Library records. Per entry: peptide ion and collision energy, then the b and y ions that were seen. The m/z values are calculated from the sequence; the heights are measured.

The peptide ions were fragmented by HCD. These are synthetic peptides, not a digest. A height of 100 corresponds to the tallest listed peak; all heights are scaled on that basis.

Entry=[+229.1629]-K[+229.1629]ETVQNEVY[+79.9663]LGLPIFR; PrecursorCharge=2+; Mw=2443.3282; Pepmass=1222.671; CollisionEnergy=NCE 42
      M/Z abundance       Ion
-----------------------------
 175.1190        78        y1
 322.1874        34        y2
 532.3242       100        y4
 587.4281        53        b1
 645.4083        17        y5
 693.9033        48      b8++
 702.4297        24        y6
 716.4707        41        b2
 815.4181        23      b9++
 817.5184        37        b3
 916.5868        21        b4
1044.6454        17        b5
1158.6884        14        b6
1287.7308        33        b7
1386.7993        15        b8
$$$$

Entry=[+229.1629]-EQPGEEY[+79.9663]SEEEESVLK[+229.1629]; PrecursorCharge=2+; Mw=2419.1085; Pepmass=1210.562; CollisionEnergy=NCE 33
      M/Z abundance       Ion
-----------------------------
 359.2128        44        b1
 376.2757        53        y1
 487.2714       100        b2
 489.3598        35        y2
 584.3242         4        b3
 588.4282         8        y3
 641.3456         6        b4
 675.4603        24        y4
 770.3882        14        b5
 804.5028        14        y5
 899.4308        10        b6
 933.5454         9        y6
 967.4295         9     y14++
1062.5880         8        y7
1142.4604         6        b7
1191.6306         3        y8
1229.4924         2        b8
1278.6626         8        y9
1358.5350         5        b9
1487.5776         5       b10
1521.6923         4       y10
1616.6202         2       b11
1745.6628         5       b12
1832.6948         2       b13
1933.8517        15       y14
$$$$

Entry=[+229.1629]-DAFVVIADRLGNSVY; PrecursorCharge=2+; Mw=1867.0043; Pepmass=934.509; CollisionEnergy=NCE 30
      M/Z abundance       Ion
-----------------------------
 182.0812         4        y1
 281.1496         4        y2
 345.1971       100        b1
 368.1816         2        y3
 416.2343        69        b2
 539.2460         2        y5
 563.3027        93        b3
 608.8480        26      b9++
 652.3301         3        y6
 662.3711        87        b4
 665.3900        10     b10++
 693.9008         5     b11++
 750.9222        16     b12++
 761.4395        71        b5
 794.4382        47     b13++
 808.4312        83        y7
 843.9725        77     b14++
 874.5236        39        b6
 923.4581        11        y8
 945.5607        13        b7
 994.4952        26        y9
1060.5876        28        b8
1107.5793        26       y10
1206.6477        26       y11
1305.7162        13       y12
1452.7845         5       y13
1523.8217         5       y14
$$$$

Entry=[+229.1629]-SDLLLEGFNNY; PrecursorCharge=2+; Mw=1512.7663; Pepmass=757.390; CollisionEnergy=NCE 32
      M/Z abundance       Ion
-----------------------------
 182.0812         7        y1
 296.1241         7        y2
 317.2022         1        b1
 410.1670         4        y3
 432.2292        16        b2
 545.3132        33        b3
 658.3973       100        b4
 771.4814        84        b5
 900.5240        77        b6
 957.5454        73        b7
1104.6139        25        b8
1218.6567        16        b9
$$$$

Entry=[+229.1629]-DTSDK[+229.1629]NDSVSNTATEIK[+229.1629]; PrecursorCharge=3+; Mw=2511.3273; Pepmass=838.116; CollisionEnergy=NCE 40
      M/Z abundance       Ion
-----------------------------
 345.1971        37        b1
 376.2757        83        y1
 446.2448        10        b2
 489.3598        44        y2
 503.2845         9      b5++
 533.2769         7        b3
 560.3060        11      b6++
 617.8194       100      b7++
 618.4024        13        y3
 648.3038        56        b4
 661.3354        32      b8++
 697.3723         7     y11++
 710.8696        11      b9++
 719.4501        36        y4
 754.3937        12     y12++
 790.4872        23        y5
 811.4071        30     b11++
 861.9310        14     b12++
 891.5349        12        y6
 897.4495        11     b13++
1005.5617        11        b5
1084.5759         5     y16++
1092.6099        21        y8
1119.6046         5        b6
1234.6316        17        b7
1278.7102        14       y10
1507.7802         6       y12
$$$$

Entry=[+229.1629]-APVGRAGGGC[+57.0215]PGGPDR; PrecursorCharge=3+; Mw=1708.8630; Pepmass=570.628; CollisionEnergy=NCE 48
      M/Z abundance       Ion
-----------------------------
 175.1190       100        y1
 290.1459         2        y2
 299.6508         7      y6++
 301.2073        66        b1
 355.7292         8      b5++
 387.1987         6        y3
 391.2477         1      b6++
 398.2601        10        b2
 444.2201         9        y4
 448.2692         2      b8++
 476.7799         9      b9++
 497.3285        21        b3
 501.2416        15        y5
 554.3500        11        b4
 556.7952        17     b10++
 598.2944        39        y6
 605.3217         2     b11++
 633.8323         8     b12++
 656.8124         2     y14++
 662.3431         8     b13++
 705.3387        12     y15++
 758.3250         2        y7
 768.3829         5     b15++
 815.3464         4        y8
 872.3679         6        y9
 929.3894        15       y10
1000.4265        15       y11
1112.5833         1       b10
$$$$

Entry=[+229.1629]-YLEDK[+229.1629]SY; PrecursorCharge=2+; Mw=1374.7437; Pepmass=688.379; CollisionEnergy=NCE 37
      M/Z abundance       Ion
-----------------------------
 393.2336        71        b1
 506.3176        33        b2
 554.3262        17      b5++
 597.8422        19      b6++
 626.3711       100        y3
 635.3602        35        b3
 741.3980        29        y4
 750.3871        94        b4
 870.4406        28        y5
 983.5247        39        y6
$$$$

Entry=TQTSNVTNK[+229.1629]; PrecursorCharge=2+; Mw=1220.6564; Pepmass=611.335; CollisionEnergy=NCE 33
      M/Z abundance       Ion
-----------------------------
 230.1135        49        b2
 331.1612        13        b3
 376.2757        20        y1
 490.3187        30        y2
 591.3663       100        y3
 631.3046         3        b6
 690.4348        26        y4
 804.4777        18        y5
 891.5097        30        y6
 992.5574        41        y7
$$$$

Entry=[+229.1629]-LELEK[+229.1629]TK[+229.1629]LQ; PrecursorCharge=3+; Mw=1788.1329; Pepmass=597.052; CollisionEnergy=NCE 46
      M/Z abundance       Ion
-----------------------------
 147.0764        37        y1
 260.1605         4        y2
 343.2543        53        b1
 472.2969       100        b2
 536.3444        10      b5++
 538.3656         7      y5++
 585.3809        36        b3
 586.8682         6      b6++
 617.4184        20        y3
 659.4290         6      y7++
 714.4235        48        b4
 718.4661        26        y4
 723.9503         3      y8++
1071.6814         3        b5
$$$$

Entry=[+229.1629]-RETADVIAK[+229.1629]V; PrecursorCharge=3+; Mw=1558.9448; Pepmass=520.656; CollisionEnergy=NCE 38
      M/Z abundance       Ion
-----------------------------
 258.1606         2      b2++
 308.6844         1      b3++
 344.2030         2      b4++
 386.2713         2        b1
 401.7165       100      b5++
 451.2507        14      b6++
 475.3441        16        y2
 507.7927        11      b7++
 515.3139         2        b2
 543.3113         5      b8++
 546.3813        39        y3
 659.4653        14        y4
 687.3987         1        b4
 758.5338        11        y5
 802.4257        13        b5
 901.4941         8        b6
1014.5781         2        b7
1085.6152         2        b8
$$$$